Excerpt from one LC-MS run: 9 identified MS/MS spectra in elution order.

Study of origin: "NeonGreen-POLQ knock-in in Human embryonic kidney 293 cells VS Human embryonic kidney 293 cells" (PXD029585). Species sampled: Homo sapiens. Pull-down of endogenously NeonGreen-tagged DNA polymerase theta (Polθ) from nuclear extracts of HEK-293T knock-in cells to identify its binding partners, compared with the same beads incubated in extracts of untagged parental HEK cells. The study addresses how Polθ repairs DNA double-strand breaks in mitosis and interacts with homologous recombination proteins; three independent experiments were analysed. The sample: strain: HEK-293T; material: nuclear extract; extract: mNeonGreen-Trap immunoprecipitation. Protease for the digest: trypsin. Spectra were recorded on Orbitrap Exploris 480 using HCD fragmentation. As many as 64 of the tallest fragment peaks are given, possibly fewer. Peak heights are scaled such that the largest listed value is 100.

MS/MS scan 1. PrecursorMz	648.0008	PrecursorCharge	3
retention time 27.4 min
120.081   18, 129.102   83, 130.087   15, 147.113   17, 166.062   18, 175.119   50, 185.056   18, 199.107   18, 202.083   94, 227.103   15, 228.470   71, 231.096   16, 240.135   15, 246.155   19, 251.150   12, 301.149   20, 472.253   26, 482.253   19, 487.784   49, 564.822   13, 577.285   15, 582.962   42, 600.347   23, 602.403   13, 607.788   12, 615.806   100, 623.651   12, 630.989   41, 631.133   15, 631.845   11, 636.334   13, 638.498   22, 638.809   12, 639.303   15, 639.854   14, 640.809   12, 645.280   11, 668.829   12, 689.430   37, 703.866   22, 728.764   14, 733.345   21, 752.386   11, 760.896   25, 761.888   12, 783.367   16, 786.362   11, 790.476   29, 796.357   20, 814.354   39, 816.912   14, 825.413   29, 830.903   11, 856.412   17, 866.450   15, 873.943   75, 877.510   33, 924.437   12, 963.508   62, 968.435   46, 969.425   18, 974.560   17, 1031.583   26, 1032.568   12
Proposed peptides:
* KPQEEDSPGPSTSSVLKR (very likely)
Mods: none
Mass error: +0.1 ppm
Protein: Selenoprotein S (SELENOS, Q9BQE4)
Measured neutral mass: 1940.981 Da
Explained peaks:
175.119	y1
602.403	y5
689.430	y6
790.476	y7
877.510	y8
974.560	y9
487.784	y9++
1031.583	y10
564.822	y11++
814.354	b7
968.435	b9
786.362	a7

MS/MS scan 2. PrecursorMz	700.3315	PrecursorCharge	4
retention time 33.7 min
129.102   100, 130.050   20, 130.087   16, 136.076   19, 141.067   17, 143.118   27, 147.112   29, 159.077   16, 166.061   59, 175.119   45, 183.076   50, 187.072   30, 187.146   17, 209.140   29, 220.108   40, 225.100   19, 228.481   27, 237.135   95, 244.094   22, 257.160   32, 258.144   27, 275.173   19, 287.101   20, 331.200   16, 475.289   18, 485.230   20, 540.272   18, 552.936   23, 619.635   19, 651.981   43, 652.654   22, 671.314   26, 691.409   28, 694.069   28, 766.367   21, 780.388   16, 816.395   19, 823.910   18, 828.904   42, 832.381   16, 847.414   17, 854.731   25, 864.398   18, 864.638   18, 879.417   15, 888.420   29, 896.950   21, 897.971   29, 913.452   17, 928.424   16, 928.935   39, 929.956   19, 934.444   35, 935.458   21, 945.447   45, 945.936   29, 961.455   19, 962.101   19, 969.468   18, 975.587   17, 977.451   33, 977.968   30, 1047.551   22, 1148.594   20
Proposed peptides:
* VHSGADKTLDSSAEDHTLSEQDSIQK (very likely)
Mods: none
Mass error: -1.2 ppm
Protein: Myoneurin (MYNN, Q9NPC7)
Measured neutral mass: 2797.297 Da
Explained peaks:
147.112	y1
275.173	y2
475.289	y4
847.414	y7
934.444	y8
1047.551	y9
1148.594	y10
854.731	y24+++
237.135	b2
129.102	y1-H2O
130.087	y1-NH3
257.160	y2-H2O
258.144	y2-NH3
209.140	a2
244.094	int(GAD)

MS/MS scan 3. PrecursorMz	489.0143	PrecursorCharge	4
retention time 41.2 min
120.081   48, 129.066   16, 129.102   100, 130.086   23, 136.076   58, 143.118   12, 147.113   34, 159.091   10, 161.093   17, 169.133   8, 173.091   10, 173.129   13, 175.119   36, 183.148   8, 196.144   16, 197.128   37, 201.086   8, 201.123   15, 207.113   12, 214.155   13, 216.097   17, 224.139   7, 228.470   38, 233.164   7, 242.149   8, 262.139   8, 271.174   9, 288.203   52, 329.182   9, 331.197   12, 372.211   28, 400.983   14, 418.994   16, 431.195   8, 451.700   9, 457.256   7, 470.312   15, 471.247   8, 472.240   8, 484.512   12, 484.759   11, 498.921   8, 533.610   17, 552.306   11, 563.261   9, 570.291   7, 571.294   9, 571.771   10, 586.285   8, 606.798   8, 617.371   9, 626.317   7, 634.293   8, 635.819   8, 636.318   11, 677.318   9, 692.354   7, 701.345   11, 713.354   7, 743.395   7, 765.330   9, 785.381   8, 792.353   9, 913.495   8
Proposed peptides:
* QILSQLKEATQSHQVDK (near certain)
Mods: none
Mass error: -2.4 ppm
Protein: ATPase family AAA domain-containing protein 5 (ATAD5, Q96QE3)
Measured neutral mass: 1952.028 Da
Explained peaks:
147.113	y1
262.139	y2
626.317	y5
713.354	y6
571.771	y10++
635.819	y11++
692.354	y12++
533.610	y14+++
571.294	y15+++
242.149	b2
129.102	y1-H2O
130.086	y1-NH3
471.247	y4-H2O
472.240	y4-NH3
563.261	y10-NH3++
224.139	b2-H2O
552.306	b5-H2O
214.155	a2
484.512	prec-H2O++++
484.759	prec-NH3++++
329.182	int(LSQ)
636.318	y11++ M+1

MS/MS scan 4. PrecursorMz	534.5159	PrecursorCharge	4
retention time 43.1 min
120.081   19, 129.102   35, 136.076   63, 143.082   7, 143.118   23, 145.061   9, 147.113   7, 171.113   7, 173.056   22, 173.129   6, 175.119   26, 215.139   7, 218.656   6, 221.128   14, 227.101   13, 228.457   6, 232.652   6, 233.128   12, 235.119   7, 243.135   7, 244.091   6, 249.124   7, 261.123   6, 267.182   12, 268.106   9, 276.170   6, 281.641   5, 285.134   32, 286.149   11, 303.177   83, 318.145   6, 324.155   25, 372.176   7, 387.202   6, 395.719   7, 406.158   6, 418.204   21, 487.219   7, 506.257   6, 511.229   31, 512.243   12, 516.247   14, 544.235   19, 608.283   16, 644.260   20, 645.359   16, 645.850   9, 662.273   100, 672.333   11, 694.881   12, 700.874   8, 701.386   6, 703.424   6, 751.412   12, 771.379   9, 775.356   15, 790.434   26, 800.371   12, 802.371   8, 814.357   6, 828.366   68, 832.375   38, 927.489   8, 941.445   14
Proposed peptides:
* DGASCAELVSFKHPHVANPR (very likely)
Mods: none
Mass error: -1.5 ppm
Protein: PCI domain-containing protein 2 (PCID2, Q5JVF3)
Measured neutral mass: 2134.034 Da
Explained peaks:
175.119	y1
790.434	y7
395.719	y7++
927.489	y8
694.881	y12++
751.412	y13++
173.056	b2
244.091	b3
387.202	y7-NH3++
828.366	b9-H2O
145.061	a2
372.176	int(HPH)
120.081	imm. F
Likely co-fragmented peptide: FHPEPYGLEDDQR [z=3] - b2 285.134, y2 303.177, y3 418.204, b4 511.229, b5 608.283, y5 662.273, y6 775.356, y7 832.375, b8 941.445

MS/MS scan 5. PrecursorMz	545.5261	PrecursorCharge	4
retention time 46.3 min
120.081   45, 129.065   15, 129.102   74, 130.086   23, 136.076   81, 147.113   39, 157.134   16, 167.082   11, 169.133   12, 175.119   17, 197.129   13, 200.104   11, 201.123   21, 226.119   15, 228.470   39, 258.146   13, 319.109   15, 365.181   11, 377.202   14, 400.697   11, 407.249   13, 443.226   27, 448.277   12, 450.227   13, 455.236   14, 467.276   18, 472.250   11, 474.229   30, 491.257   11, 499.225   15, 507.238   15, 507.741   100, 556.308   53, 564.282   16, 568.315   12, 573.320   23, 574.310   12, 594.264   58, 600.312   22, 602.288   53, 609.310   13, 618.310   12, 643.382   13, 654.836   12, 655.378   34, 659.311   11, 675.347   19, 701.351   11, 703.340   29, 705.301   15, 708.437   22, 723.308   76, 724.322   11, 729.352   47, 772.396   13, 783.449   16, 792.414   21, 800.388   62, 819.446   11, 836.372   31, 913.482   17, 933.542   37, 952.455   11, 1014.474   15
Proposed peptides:
* QAACIIQSHWRWHASQTR (very likely)
Mods: none
Mass error: +4.6 ppm
Protein: IQ domain-containing protein F6 (IQCF6, A8MYZ5)
Measured neutral mass: 2178.075 Da
Explained peaks:
175.119	y1
491.257	y4
443.226	y7++
200.104	b2
600.312	b6
952.455	b9
474.229	y4-NH3
800.388	b13-H2O++
Likely co-fragmented peptide: KENALVQM(ox)ADGNQAQLAMSHLNGHK [z=5] - y1 147.113, b2 258.146, y4 455.236, b5 556.308, b6 655.378, y7 792.414

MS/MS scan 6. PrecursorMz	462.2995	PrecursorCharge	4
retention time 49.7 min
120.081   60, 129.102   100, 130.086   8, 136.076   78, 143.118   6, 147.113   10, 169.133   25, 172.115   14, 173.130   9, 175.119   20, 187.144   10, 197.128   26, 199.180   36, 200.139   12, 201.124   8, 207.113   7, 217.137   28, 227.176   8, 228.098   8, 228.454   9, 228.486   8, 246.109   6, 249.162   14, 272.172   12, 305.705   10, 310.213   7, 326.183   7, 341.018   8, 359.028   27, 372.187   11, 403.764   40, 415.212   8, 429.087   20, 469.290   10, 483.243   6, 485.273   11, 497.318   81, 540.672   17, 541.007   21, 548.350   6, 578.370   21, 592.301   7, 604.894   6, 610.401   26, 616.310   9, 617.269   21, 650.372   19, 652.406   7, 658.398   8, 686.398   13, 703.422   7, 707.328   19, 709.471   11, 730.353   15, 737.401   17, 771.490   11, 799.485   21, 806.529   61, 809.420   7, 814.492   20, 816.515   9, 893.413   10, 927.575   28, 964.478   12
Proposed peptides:
* ILIRPTAFKPVLPKPR (near certain)
Mods: none
Mass error: -1.5 ppm
Protein: Leucine zipper putative tumor suppressor 2 (LZTS2, Q9BRK4)
Measured neutral mass: 1845.169 Da
Explained peaks:
175.119	y1
272.172	y2
497.318	y4
249.162	y4++
610.401	y5
305.705	y5++
709.471	y6
806.529	y7
403.764	y7++
540.672	y14+++
578.370	y15+++
227.176	b2
199.180	a2
310.213	int(PVL)
120.081	imm. F
541.007	y14+++ M+1
Likely co-fragmented peptide: KGADIMYTGTVDCWRK [z=4] - y1 147.113, b4 372.187, b5 485.273, y4 592.301, b6 616.310, y5 707.328

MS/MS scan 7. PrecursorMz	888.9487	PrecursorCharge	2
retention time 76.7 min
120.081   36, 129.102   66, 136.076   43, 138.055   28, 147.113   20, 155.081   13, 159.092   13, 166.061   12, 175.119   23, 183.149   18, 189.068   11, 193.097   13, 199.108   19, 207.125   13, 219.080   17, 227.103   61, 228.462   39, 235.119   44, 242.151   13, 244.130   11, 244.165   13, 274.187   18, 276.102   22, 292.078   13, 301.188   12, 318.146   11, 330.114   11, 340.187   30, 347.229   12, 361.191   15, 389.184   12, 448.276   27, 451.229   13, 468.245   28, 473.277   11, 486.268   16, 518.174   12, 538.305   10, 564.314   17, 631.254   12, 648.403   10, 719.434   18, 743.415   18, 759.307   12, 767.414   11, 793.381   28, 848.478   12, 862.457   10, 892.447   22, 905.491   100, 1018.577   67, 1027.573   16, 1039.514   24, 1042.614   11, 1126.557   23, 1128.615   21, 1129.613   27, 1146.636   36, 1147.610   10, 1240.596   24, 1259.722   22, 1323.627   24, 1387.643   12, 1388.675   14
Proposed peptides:
* MGCPELQIGEASITSLK (near certain)
Mods: none
Mass error: +1.7 ppm
Protein: Transmembrane protein 209 (TMEM209, Q96SK2)
Measured neutral mass: 1775.883 Da
Explained peaks:
147.113	y1
347.229	y3
448.276	y4
719.434	y7
848.478	y8
905.491	y9
1018.577	y10
1146.636	y11
1259.722	y12
743.415	y14++
189.068	b2
292.078	b3
518.174	b5
631.254	b6
759.307	b7
129.102	y1-H2O
1128.615	y11-H2O
1129.613	y11-NH3
330.114	int(CPE)
340.187	int(PEL)
468.245	int(PELQ)

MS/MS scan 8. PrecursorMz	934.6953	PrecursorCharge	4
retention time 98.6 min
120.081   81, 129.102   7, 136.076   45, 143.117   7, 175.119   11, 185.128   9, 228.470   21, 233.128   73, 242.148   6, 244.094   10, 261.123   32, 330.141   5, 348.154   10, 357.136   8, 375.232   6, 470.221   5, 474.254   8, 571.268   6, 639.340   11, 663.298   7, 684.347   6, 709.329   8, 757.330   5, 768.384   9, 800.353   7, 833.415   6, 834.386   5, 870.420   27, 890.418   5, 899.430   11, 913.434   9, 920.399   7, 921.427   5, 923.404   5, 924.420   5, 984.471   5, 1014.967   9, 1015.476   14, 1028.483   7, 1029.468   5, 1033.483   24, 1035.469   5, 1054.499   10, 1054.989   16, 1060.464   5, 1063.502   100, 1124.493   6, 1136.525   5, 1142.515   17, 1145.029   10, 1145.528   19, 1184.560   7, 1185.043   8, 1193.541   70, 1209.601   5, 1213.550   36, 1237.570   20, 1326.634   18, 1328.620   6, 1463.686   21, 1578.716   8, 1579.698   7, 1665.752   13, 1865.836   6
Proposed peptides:
* IALQEEADYFGIPYPYSLSDHLANEMETYSLR (near certain)
Mods: none
Mass error: +1.9 ppm
Protein: BTB/POZ domain-containing protein KCTD18 (KCTD18, Q6PI47)
Measured neutral mass: 3734.752 Da
Explained peaks:
175.119	y1
375.232	y3
639.340	y5
768.384	y6
899.430	y7
1028.483	y8
1142.515	y9
1213.550	y10
1326.634	y11
1463.686	y12
1578.716	y13
1665.752	y14
1014.967	y17++
1063.502	y18++
709.329	y18+++
1145.029	y19++
1193.541	y20++
1184.560	y30+++
185.128	b2
684.347	b6
870.420	b8
1033.483	b9
1237.570	b11
1124.493	y9-H2O
924.420	y16-H2O++
1054.499	y18-H2O++
1054.989	y18-NH3++
1136.525	y19-NH3++
1185.043	y20-NH3++
1015.476	b9-H2O
233.128	int(PY-CO)
242.148	int(LQ)
244.094	int(NE)
261.123	int(PY)
330.141	int(PYS-H2O)
348.154	int(PYS)
663.298	int(PYSLSD)
120.081	imm. F
136.076	imm. Y
1145.528	y19++ M+1

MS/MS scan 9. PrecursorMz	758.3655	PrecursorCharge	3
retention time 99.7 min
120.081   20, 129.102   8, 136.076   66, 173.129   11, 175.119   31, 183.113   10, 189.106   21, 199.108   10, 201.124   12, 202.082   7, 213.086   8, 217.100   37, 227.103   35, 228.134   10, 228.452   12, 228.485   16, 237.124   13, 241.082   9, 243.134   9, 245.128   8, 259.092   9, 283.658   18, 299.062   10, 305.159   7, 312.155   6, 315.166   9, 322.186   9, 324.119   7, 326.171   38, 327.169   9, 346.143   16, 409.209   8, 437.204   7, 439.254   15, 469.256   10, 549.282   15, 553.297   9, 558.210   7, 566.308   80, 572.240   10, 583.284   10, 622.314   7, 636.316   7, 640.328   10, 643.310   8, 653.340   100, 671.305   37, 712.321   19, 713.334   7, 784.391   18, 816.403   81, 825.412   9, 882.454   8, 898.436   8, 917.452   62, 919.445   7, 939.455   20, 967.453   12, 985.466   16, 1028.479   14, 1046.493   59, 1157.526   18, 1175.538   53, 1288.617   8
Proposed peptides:
* LCEPEVLNSLEETYSPFFR (near certain)
Mods: none
Mass error: +1.1 ppm
Protein: Zinc finger CCCH domain-containing protein 14 (ZC3H14, Q6PJT7)
Measured neutral mass: 2272.075 Da
Explained peaks:
175.119	y1
322.186	y2
469.256	y3
566.308	y4
283.658	y4++
653.340	y5
816.403	y6
917.452	y7
1046.493	y8
1175.538	y9
1288.617	y10
217.100	b2
346.143	b3
572.240	b5
671.305	b6
784.391	b7
898.436	b8
985.466	b9
305.159	y2-NH3
549.282	y4-NH3
636.316	y5-NH3
1028.479	y8-H2O
1157.526	y9-H2O
967.453	b9-H2O
189.106	a2
643.310	a6
173.129	int(SL-CO)
183.113	int(SL-H2O)
199.108	int(EP-CO)
201.124	int(SL)
202.082	int(NS)
227.103	int(EP)
228.134	int(LN)
241.082	int(EE-H2O)
243.134	int(LE)
245.128	int(PF)
259.092	int(EE)
315.166	int(LNS)
326.171	int(PEV)
439.254	int(PEVL)
553.297	int(PEVLN)
640.328	int(PEVLNS)
120.081	imm. F
136.076	imm. Y